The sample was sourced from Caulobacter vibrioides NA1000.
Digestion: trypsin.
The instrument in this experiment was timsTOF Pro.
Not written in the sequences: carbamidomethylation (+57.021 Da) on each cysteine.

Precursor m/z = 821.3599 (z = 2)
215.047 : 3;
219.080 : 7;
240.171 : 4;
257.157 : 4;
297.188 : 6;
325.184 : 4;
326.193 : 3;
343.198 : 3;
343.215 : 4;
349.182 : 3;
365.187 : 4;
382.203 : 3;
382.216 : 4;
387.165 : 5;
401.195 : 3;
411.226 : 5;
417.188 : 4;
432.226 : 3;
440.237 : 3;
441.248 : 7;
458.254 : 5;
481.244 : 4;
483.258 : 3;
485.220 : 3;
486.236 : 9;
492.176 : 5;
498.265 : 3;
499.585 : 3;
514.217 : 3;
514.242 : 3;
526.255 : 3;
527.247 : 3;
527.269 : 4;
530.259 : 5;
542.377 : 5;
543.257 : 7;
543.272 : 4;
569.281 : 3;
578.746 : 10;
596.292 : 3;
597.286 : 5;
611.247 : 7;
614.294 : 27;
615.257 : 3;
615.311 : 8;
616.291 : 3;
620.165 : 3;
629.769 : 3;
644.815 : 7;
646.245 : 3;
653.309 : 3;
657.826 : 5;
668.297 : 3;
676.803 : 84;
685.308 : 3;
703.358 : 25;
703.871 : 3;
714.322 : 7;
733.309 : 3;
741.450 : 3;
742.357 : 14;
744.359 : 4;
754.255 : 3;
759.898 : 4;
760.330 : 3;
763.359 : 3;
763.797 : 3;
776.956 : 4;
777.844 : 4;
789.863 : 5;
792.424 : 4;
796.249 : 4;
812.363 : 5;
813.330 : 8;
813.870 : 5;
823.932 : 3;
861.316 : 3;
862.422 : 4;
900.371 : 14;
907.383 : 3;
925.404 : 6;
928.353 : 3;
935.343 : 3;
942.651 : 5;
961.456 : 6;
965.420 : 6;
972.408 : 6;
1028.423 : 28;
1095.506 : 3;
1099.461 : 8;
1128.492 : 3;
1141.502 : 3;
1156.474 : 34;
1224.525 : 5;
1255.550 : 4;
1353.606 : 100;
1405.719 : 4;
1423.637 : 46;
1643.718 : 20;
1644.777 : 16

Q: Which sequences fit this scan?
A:
1. SMAPVGAGASMADMM(ox)AK [good]
2. SMAPVGAGASMADM(ox)MAK [speculative]

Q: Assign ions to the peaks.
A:
365.187: y3
611.247: y5
813.330: y7
900.371: y8
1028.423: y10
1099.461: y11
1156.474: y12
578.746: y12++
1255.550: y13
676.803: y14++
1423.637: y15
777.844: y16++
219.080: b2
387.165: b4
486.236: b5
543.257: b6
614.294: b7
742.357: b9
432.226: y4-CH4SO
668.297: y14-NH3++
596.292: b7-H2O
653.309: b8-H2O
1128.492: b13-H2O
812.363: precursor-H2O++
325.184: internal APVG

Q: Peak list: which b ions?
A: b2, b4, b5, b6, b7 and b9.